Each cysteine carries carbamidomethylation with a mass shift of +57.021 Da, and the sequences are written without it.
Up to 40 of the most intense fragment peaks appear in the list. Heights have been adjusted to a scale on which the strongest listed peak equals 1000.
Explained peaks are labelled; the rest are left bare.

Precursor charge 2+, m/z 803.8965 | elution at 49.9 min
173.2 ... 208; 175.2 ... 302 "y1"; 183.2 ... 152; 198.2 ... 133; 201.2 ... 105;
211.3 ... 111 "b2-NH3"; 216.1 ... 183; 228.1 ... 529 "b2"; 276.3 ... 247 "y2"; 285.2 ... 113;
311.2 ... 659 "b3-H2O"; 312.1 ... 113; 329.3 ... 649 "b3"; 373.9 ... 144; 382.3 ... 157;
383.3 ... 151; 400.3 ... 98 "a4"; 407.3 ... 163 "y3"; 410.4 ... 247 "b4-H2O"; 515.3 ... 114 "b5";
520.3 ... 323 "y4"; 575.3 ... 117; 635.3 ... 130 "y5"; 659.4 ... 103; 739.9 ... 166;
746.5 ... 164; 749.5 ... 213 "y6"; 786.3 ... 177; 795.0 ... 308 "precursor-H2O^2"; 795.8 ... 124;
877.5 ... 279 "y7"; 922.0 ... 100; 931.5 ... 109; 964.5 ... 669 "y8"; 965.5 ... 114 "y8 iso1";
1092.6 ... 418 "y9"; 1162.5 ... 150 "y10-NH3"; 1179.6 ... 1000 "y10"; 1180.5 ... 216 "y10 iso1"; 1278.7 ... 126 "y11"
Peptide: LNTVSQSQNDLMTR (confident)
PTMs: none
Mass error: +0.2 ppm
Intensity explained: 74%
Cleavages seen: 12 of 13
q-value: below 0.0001
Order not shown by the fragments: L1-N2

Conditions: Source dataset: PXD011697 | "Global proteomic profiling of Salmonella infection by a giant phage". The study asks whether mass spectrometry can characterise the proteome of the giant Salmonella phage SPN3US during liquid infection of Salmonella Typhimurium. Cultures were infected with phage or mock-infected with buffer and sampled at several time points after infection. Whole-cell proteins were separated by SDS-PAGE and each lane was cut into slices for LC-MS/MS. Sample conditions: organism: Salmonella enterica serovar Typhimurium; material: cells; medium: M9CA medium with glucose. Proteins were subjected to digestion with trypsin. For these measurements the instrument was Orbitrap Fusion Lumos. The fragment scans are low resolution (about ±0.5 m/z).